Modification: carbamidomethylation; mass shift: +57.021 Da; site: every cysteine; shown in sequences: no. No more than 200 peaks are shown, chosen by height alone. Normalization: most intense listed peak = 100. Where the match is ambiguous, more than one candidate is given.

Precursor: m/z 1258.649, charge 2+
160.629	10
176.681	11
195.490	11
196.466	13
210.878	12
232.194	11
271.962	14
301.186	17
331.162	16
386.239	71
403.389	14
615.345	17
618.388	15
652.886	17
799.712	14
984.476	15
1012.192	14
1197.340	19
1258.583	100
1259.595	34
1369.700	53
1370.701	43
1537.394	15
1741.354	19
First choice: IVKSDIENFTPSAQAQTAASAPAAK
Assignment confidence: weak
Runners-up: none
Fragment ions: 331.162 (internal KSD), 386.239 (y4), 615.345 (y7), 1369.700 (y15), 1370.701 (y15 isotope)

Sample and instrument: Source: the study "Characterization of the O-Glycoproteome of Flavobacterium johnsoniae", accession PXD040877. Taxon: Flavobacterium johnsoniae UW101. The sample: strain: UW101; extract: SDS-PAGE gel bands, trypsin digest. Digestion of the proteins employed trypsin. The mass spectrometer was Orbitrap Fusion Lumos.